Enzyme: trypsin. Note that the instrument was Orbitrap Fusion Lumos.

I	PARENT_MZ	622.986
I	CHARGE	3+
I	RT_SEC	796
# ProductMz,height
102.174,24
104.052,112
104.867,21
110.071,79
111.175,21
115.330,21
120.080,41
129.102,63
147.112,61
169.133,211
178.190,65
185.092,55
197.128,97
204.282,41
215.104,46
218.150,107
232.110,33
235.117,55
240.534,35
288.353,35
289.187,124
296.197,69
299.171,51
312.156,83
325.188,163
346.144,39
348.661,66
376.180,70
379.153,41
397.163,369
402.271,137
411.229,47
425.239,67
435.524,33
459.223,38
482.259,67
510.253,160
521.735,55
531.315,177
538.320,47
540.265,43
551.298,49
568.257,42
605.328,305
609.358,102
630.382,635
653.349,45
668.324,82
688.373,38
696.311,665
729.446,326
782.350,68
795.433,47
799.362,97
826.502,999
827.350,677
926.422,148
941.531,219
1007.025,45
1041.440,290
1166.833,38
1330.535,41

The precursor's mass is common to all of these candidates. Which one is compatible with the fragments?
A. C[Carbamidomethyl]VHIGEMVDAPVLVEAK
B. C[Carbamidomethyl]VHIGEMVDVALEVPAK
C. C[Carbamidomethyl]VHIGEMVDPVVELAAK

C[Carbamidomethyl]VHIGEMVDPVVELAAK, candidate C. Matched b and y ions: 11 for A, 11 for B and 16 for C.

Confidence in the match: confident
Interpreted peaks:
| m/z | ion |
|---|---|
| 826.502 | y8 |
| 827.350 | b7 |
| 696.311 | b6 |
| 630.382 | y6 |
| 397.163 | b3 |
| 729.446 | y7 |
| 1041.440 | b9 |
| 941.531 | y9 |
| 169.133 | internal-PV-CO |
| 531.315 | y5 |
| 510.253 | b4 |
| 926.422 | b8 |
| 402.271 | y4 |
| 289.187 | y3 |
| 104.052 | imm. M |
| 218.150 | y2 |
| 609.358 | internal-PVVELA |
| 197.128 | internal-PV |
| 799.362 | a7 |
| 312.156 | internal-VDP |
| 110.071 | imm. H |
| 296.197 | internal-PVV |
| 425.239 | internal-PVVE |
| 348.661 | b6 2+ |
| 129.102 | y1-H2O |
| 147.112 | y1 |
| 538.320 | internal-PVVEL |
| 215.104 | internal-VD |
| 379.153 | b3-H2O |
| 346.144 | internal-MVD |
| 232.110 | a2 |